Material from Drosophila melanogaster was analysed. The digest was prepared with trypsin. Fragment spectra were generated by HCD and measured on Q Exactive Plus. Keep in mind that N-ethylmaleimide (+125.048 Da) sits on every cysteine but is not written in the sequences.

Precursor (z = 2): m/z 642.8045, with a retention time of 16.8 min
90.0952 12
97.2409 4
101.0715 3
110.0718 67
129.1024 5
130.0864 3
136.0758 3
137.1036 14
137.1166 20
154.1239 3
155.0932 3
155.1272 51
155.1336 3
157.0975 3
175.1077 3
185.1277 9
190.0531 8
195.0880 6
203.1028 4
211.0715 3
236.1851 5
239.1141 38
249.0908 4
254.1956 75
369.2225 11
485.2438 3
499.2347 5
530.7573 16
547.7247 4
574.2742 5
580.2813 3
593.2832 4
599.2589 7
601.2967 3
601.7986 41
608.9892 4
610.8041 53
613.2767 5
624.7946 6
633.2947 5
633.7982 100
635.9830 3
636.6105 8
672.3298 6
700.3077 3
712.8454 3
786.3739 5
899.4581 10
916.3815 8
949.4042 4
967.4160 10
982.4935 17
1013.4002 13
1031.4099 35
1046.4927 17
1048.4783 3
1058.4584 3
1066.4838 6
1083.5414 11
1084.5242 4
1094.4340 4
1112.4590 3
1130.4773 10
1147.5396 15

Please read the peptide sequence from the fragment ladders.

The precursor, m/z 642.8045 with charge state 2+, has neutral mass 1283.594 Da.

The y ladder begins at 19.018 (water plus a proton) and is read from the C-terminus:
y1 155.1272: +136.1094 = K(+8.01)
y2 254.1956: +99.0684 = V
y3 369.2225: +115.0269 = D
y? 672.3298: +303.1073 = an unresolved gap
y? 786.3739: +114.0441 = N
y? 899.4581: +113.0842 = L/I
y? 1046.4927: +147.0346 = M(+15.99)
y? 1147.5396: +101.0469 = T
What is left from the last y ion to MH+: 137.06 = H

b series read N-terminus first; origin at a proton (1.007):
b2 239.1141: +238.1068 = possibly H + T
b4 499.2347: +260.1206 = possibly L/I + M(+15.99), or P + Y
b5 613.2767: +114.0420 = N
b6 700.3077: +87.0310 = S
b8 916.3815: +216.0738 = possibly D + T, or E + S
b9 1031.4099: +115.0284 = D
b10 1130.4773: +99.0674 = V
Taking water and the last b ion from MH+ leaves 136.11 = K(+8.01)

So far the sequence reads HTM[Oxidation]LNS[216.0738 Da]DVK[Label:13C(6)15N(2)], with masses in place of the unread parts. Read L as L or I.

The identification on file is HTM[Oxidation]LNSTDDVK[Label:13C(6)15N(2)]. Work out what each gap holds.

- TD: calculated 216.075, observed 216.0738
Peptide mass: 1283.591 Da (calculated).

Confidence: confident
Fragment ions: 155.1272 y1+ +K[Label:13C(6)15N(2)], 254.1956 y2+ +V, 369.2225 y3+ +D, 672.3298 y6+ +STD, 786.3739 y7+ +N, 899.4581 y8+ +L, 1046.4927 y9+ +M[Oxidation], 1147.5396 y10+ +T, 574.2742 y10++, 239.1141 b2+ +HT, 499.2347 b4+ +M[Oxidation]L, 613.2767 b5+ +N, 700.3077 b6+ +S, 916.3815 b8+ +TD, 1031.4099 b9+ +D, 1130.4773 b10+ +V, 137.1166 y1-H2O+, 236.1851 y2-H2O+, 982.4935 y9-CH4SO+, 1083.5414 y10-CH4SO+, 967.4160 b9-CH4SO+, 1013.4002 b9-H2O+, 1066.4838 b10-CH4SO+, 1112.4590 b10-H2O+, 610.8041 precursor-CH4SO++, 633.7982 precursor-H2O++, 249.0908 TM[Oxidation] internal, 110.0718 imm(H)